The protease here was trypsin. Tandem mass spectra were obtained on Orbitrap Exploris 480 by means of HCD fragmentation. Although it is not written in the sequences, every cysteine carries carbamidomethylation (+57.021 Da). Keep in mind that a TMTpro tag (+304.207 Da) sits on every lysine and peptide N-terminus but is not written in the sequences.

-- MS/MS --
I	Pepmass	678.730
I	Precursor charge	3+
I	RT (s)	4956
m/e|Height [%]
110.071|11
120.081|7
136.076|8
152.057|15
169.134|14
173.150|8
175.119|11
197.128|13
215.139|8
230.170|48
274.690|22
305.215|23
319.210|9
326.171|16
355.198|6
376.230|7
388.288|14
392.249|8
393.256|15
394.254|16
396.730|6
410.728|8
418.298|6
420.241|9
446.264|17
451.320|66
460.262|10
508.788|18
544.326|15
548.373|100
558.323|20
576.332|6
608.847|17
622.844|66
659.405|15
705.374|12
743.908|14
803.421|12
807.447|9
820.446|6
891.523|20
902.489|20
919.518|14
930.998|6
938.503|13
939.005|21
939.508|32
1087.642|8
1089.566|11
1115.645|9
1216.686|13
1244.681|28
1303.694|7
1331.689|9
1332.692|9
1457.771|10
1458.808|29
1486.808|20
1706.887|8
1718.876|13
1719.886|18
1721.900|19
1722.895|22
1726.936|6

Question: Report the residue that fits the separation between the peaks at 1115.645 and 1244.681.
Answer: The residue matching the gap of 129.036 is glutamate (E), residue mass 129.043.

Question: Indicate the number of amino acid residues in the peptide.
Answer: The peptide has 12 residues.

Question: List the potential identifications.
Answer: ERETVPVELEPK
Match confidence: 99%
Close rivals: none

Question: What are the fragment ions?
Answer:
| m/z | ion |
|---|---|
| 169.134 | int. VP-CO |
| 197.128 | int. VP |
| 274.690 | y2++ |
| 305.215 | whole tag |
| 326.171 | int. PVE |
| 410.728 | b4++ |
| 451.320 | y1 |
| 460.262 | b5++ |
| 508.788 | b6++ |
| 548.373 | y2 |
| 558.323 | b7++ |
| 622.844 | b8++ |
| 659.405 | y3-H2O |
| 743.908 | b10++ |
| 803.421 | b4-NH3 |
| 820.446 | b4 |
| 891.523 | a5 |
| 902.489 | b5-NH3 |
| 919.518 | b5 |
| 1087.642 | a7 |
| 1115.645 | b7 |
| 1216.686 | a8 |
| 1244.681 | b8 |
| 1458.808 | a10 |
| 1486.808 | b10 |

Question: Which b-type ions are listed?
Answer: b4, b5, b6, b7, b8 and b10.

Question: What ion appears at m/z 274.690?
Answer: m/z 274.690 = y2++; the last 2 residues (PK), charge 2+.

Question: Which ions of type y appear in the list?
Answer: y1 and y2.